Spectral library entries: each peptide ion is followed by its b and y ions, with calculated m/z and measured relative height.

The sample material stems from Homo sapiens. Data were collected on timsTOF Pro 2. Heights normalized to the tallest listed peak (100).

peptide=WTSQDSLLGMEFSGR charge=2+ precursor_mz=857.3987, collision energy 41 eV
232.140/18 "y2"
288.134/26 "b2"
319.172/13 "y3"
375.166/15 "b3"
466.241/30 "y4"
503.225/8 "b4"
595.283/39 "y5"
618.252/18 "b5"
705.284/13 "b6"
726.324/18 "y6"
783.345/100 "y7"
818.368/12 "b7"
896.429/35 "y8"
931.452/10 "b8"
988.473/8 "b9"
1009.514/15 "y9"
1096.546/9 "y10"
1119.514/4 "b10"
1211.573/17 "y11"
1248.557/7 "b11"
1339.631/6 "y12"
1426.663/15 "y13"
1527.711/11 "y14"

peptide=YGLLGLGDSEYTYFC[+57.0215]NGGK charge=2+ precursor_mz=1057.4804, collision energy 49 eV
334.176/46 "b3"
375.199/87 "y4"
447.260/100 "b4"
504.282/78 "b5"
535.229/96 "y5"
617.366/90 "b6"
674.387/48 "b7"
682.298/64 "y6"
789.414/82 "b8"
845.361/58 "y7"
946.409/71 "y8"
1005.489/62 "b10"
1109.472/37 "y9"
1168.552/54 "b11"
1238.515/48 "y10"
1325.547/50 "y11"
1440.574/92 "y12"
1497.595/45 "y13"
1667.701/64 "y15"

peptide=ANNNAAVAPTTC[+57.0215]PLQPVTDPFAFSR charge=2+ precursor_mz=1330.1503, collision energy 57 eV
414.173/96 "b4"
655.316/70 "b7"
724.378/100 "y6"
726.353/59 "b8"
839.405/60 "y7"
1039.521/82 "y9"
1136.573/83 "y10"
1282.584/90 "b13"

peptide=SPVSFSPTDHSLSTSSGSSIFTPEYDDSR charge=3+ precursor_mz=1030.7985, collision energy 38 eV
441.185/49 "y7^2"
491.709/100 "y8^2"
518.261/38 "b5"
605.293/38 "b6"
655.268/53 "y5"
722.341/29 "b14^2"
784.311/3 "y6"
824.360/25 "y15^2"
837.884/22 "b17^2"
881.364/49 "y7"
881.400/39 "b18^2"
924.916/70 "b19^2"
981.458/19 "b20^2"
982.411/19 "y8"
1054.992/30 "b21^2"
1055.479/36 "b10"
1105.516/50 "b22^2"
1129.480/24 "y9"
1242.564/22 "y10"
1329.596/23 "y11"
1416.628/21 "y12"
1530.707/52 "b15"
1560.681/21 "y14"

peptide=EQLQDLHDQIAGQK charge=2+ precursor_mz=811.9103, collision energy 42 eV
332.193/97 "y3"
371.193/83 "b3"
516.314/56 "y5"
614.278/46 "b5"
644.373/39 "y6"
727.362/24 "b6"
759.400/69 "y7"
896.458/100 "y8"
979.448/14 "b8"
1009.543/47 "y9"
1107.506/54 "b9"
1124.569/48 "y10"
1220.591/22 "b10"
1252.628/94 "y11"
1291.628/43 "b11"
1348.649/47 "b12"

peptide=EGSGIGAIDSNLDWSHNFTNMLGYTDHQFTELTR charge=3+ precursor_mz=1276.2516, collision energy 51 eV
444.209/66 "b5"
572.267/82 "b7"
685.352/43 "b8"
734.347/66 "y12^2"
800.378/28 "b9"
894.468/33 "y7"
963.954/61 "y16^2"
1031.527/100 "y8"
1037.489/73 "y17^2"
1114.537/30 "b12"
1146.554/52 "y9"
1180.534/66 "b22^2"
1467.686/34 "y12"

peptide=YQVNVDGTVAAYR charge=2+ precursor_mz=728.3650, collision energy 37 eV
292.129/83 "b2"
409.219/74 "y3"
480.257/100 "y4"
604.309/64 "b5"
680.373/32 "y6"
719.336/92 "b6"
737.394/32 "y7"
852.421/15 "y8"
1065.532/53 "y10"
1164.601/48 "y11"
1281.611/5 "b12"